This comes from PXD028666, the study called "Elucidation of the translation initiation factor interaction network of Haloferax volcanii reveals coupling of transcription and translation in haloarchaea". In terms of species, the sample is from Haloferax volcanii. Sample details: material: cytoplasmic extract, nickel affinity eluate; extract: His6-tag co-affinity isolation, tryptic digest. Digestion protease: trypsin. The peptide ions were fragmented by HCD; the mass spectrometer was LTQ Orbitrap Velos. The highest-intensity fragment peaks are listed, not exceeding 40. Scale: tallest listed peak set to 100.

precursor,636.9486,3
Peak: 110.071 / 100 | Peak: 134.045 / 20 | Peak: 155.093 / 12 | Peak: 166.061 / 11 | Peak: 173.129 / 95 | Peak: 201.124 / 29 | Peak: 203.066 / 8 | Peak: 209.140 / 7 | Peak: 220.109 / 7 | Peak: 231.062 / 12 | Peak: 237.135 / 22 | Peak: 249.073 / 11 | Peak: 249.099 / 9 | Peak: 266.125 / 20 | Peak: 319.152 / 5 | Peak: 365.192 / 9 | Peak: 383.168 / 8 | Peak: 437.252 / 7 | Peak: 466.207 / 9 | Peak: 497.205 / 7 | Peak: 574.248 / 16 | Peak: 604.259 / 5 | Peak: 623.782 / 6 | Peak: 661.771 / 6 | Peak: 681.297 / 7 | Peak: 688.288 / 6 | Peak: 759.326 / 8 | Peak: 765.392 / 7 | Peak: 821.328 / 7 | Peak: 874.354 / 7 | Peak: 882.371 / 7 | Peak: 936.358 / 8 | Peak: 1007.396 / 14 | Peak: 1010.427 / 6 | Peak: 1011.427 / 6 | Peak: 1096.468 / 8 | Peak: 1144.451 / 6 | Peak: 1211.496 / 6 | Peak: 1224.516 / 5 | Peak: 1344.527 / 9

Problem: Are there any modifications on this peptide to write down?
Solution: Negative.

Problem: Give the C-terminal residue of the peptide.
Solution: Aspartate (D).

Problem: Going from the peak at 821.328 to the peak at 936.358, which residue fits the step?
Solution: A residue mass of 115.027, that of aspartate (D), matches the observed gap of 115.030.

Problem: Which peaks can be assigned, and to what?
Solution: 110.071 Imm-H, 134.045 y1, 173.129 a2, 201.124 b2, 203.066 internal-SD, 209.140 internal-VH-CO, 231.062 y2-H2O, 237.135 internal-VH, 249.073 y2, 266.125 internal-HQ, 365.192 internal-VHQ, 437.252 b4, 466.207 internal-HQAE, 765.392 b7, 821.328 y7, 936.358 y8, 1007.396 y9, 1144.451 y10, 1344.527 y12

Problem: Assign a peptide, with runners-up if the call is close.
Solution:
#1 SLVHQAEHADRSDVDDD	0.99

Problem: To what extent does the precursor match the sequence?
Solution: The deviation from the calculated m/z of 636.9488 is -0.3 ppm.

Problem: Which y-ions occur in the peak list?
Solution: y1, y2, y7, y8, y9, y10 and y12.

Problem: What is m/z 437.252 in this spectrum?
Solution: It is b4 at m/z 437.252: the first 4 residues (SLVH), charge 1+.